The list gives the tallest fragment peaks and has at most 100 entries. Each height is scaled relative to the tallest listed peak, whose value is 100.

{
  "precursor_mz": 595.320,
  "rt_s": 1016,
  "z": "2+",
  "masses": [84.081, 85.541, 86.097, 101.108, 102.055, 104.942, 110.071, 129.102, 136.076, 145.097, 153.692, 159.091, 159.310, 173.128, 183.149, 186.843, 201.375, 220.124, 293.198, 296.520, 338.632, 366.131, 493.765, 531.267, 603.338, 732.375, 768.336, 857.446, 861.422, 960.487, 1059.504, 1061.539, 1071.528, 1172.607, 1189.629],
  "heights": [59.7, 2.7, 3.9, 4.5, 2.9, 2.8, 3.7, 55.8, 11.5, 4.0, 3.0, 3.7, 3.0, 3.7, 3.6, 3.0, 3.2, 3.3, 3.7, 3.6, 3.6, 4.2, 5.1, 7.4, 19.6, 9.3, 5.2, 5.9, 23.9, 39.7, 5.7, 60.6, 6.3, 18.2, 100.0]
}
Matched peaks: y4 603.338, y5 +E 732.375, y6 +E 861.422, y7 +V 960.487, y8 +T 1061.539, y8^2 531.267, a1 101.108, prec 1189.629, imm(K-17) 84.081, imm(E) 102.055, imm(W) 159.091
Top hit: KTVEEKRNW
Certainty: near certain, 99%
Other possibilities: -
Chemical formula: C52H84N16O16 | Calculated mass: 1188.6251 Da | Explained intensity: 66% | Cleavages seen: 5 of 8 | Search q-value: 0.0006 | Source protein: Pleckstrin homology domain-containing family G member 3 (PLEKHG3, A1L390) | Position in protein: 377-385 | Protein's organism: Homo sapiens | Observed mass: 1188.625 Da

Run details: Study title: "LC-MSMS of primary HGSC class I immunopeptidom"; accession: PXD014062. Organism(s): Homo sapiens. Survey of the MHC class I immunopeptidome of primary high-grade serous ovarian cancer tumors to find tumor-specific antigens, including those from non-exonic and aberrantly expressed sequences. Each tumor was analysed separately, with some tumors injected twice; there are no treatment or control groups. Conditions of this sample: material: ovarian tumor tissue; clinical group: high-grade serous ovarian carcinoma; extract: MHC class I immunoprecipitated peptides (W6/32). Sample preparation did not include digestion with a protease. The data come from Q Exactive HF.